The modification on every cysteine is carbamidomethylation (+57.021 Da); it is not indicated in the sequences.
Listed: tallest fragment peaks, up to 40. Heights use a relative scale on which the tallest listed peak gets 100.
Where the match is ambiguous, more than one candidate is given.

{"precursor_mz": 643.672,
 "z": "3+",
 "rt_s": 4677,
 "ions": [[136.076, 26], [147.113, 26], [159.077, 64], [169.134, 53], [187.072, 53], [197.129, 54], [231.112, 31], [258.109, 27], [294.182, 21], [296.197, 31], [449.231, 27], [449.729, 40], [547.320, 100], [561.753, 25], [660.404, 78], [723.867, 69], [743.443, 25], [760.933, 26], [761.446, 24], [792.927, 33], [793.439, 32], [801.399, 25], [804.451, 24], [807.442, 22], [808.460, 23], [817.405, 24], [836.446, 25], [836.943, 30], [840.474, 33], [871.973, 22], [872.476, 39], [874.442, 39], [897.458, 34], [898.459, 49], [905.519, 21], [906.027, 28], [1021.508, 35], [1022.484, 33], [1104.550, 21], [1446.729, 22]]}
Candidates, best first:
* DAASPRYIFTM(ox)LSTLAR	almost certain
Monoisotopic mass: 1927.9826 Da
Intensity explained: 49%
Bond coverage: 8 of 16
Protein match: DNA topoisomerase 2-beta (TOP2B, Q02880)
Location: 820-836
Residues the ladder does not order: D1-A2, P5-I8, S13-R17
Ions assigned: 136.076 is imm Y; 159.077 is a2+; 187.072 is b2+; 258.109 is b3+; 547.320 is y5+; 660.404 is y6+; 743.443 is y7-CH4SO+; 760.933 is y13-CH4SO++; 792.927 is y13++; 804.451 is y14-CH4SO++; 807.442 is y7+; 836.446 is y14++; 836.943 is y14++ isotope; 871.973 is y15++; 872.476 is y15++ isotope; 874.442 is b8+; 1021.508 is b9+; 1104.550 is b10-H2O+

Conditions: The analysed material came from Homo sapiens. Sample conditions: strain: U2OS; treatment: hydroxyurea; time: 24 h; extract: His10-SUMO-2 conjugate purification (denaturing). The protein sample was treated with trypsin for digestion. Fragmentation by HCD.